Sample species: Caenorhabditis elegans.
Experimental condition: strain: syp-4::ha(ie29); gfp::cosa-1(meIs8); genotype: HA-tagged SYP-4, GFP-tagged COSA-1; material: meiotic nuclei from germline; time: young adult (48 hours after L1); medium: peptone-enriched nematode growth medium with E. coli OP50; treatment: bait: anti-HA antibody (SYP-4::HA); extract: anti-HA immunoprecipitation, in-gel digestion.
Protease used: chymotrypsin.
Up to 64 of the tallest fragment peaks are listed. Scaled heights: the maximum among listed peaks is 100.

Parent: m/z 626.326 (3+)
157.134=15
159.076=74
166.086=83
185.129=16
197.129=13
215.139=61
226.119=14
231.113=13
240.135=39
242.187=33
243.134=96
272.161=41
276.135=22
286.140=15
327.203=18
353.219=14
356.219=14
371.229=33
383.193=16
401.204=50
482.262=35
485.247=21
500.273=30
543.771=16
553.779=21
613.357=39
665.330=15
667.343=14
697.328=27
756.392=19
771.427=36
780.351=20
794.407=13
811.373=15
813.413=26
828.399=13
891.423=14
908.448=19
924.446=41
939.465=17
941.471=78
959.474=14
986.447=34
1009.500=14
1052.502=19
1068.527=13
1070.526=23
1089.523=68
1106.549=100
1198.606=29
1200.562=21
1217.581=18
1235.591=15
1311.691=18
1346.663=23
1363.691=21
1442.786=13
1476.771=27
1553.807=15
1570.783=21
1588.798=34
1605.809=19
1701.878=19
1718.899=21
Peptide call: SALEIKEPTKDKDAGQF (firm, 99%)
Modified residues: none | Chemical formula: C82H133N21O29 | Calculated monoisotopic mass: 1875.9578 Da | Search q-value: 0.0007 | Measured neutral mass: 1875.956 Da | Residues the ladder does not order: S1-A2, K12-Q16
Marked peaks: 157.134 = AL-28 internal, 159.076 = b2, 166.086 = y1, 185.129 = AL internal, 215.139 = LE-28 internal, 242.187 = IK internal, 243.134 = LE internal, 272.161 = b3, 276.135 = y2-18, 327.203 = PTK internal, 353.219 = EIK-18 internal, 356.219 = LEI internal, 371.229 = EIK internal, 383.193 = b4-18, 401.204 = b4, 500.273 = EIKE internal, 553.779 = y10^2, 665.330 = y6, 771.427 = b7, 780.351 = y7, 794.407 = y14-18^2, 891.423 = y8-17, 908.448 = y8, 1009.500 = y9, 1089.523 = y10-17, 1106.549 = y10, 1217.581 = y11-18, 1235.591 = y11, 1346.663 = y12-17, 1363.691 = y12, 1476.771 = y13, 1588.798 = y14-17, 1605.809 = y14, 1701.878 = y15-17, 1718.899 = y15